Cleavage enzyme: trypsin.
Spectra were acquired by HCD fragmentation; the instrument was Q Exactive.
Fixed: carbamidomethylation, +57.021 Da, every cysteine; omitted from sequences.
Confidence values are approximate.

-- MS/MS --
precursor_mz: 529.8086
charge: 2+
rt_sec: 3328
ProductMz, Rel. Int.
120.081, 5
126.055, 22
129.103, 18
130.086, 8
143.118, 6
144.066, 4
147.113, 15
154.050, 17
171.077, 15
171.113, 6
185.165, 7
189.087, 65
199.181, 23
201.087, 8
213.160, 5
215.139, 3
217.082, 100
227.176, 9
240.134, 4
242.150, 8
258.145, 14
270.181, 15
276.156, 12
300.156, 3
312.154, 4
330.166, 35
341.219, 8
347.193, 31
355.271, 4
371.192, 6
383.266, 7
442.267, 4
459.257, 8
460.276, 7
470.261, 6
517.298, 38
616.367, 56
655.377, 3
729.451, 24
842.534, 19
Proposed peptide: SELIVGIAEK
Match confidence: very strong, 99%
Could also be: nothing close
Mods: none
Share of listed intensity explained: 85%
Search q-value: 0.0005
Observed mass: 1057.603 Da
Fragment matches: 147.113 y1, 276.156 y2, 347.193 y3, 460.276 y4, 517.298 y5, 616.367 y6, 729.451 y7, 842.534 y8, 217.082 b2, 330.166 b3, 129.103 y1-H2O, 130.086 y1-NH3, 258.145 y2-H2O, 442.267 y4-H2O, 312.154 b3-H2O, 189.087 a2, 143.118 GI-CO internal, 171.113 GI internal, 185.165 IV-CO internal, 199.181 LI-CO internal, 201.087 AE internal, 213.160 IV internal, 227.176 LI internal, 242.150 GIA internal, 270.181 IVG internal, 341.219 VGIA internal, 371.192 GIAE internal, 383.266 LIVG internal